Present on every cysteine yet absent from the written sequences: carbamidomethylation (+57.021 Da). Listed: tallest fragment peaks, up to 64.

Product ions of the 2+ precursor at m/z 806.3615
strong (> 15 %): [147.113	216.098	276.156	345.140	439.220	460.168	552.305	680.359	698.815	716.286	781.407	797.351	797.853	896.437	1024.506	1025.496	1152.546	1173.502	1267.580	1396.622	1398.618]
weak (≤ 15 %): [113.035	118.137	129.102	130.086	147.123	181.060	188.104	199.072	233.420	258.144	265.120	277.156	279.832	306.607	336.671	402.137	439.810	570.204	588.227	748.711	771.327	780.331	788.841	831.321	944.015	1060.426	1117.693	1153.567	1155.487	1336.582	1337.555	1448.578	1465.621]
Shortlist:
* SQEDQQDTQIYEK [0.99]
Precursor mass error: +1.5 ppm; Share of listed intensity explained: 82%; Bonds covered: 11 of 12
Interpreted peaks: {"b2": 216.098, "y3": 439.220, "y11": 1396.622, "y7": 896.437, "prec-NH3^2+": 797.853, "y10": 1267.580, "y4": 552.305, "y2": 276.156, "b4": 460.168, "b3": 345.140, "y9": 1152.546, "y6": 781.407, "y1": 147.113, "prec-H2O^2+": 797.351, "b10": 1173.502, "y5": 680.359, "y11^2+": 698.815, "b6": 716.286, "b5": 588.227, "b9": 1060.426, "b7": 831.321, "b12": 1465.621, "b12-NH3": 1448.578, "b10-H2O": 1155.487, "b2-NH3": 199.072, "internal IY": 277.156, "a2": 188.104, "y1-NH3": 130.086, "y2-H2O": 258.144, "y1-H2O": 129.102}

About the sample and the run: The sample derives from Homo sapiens. MS/MS fragmentation: HCD.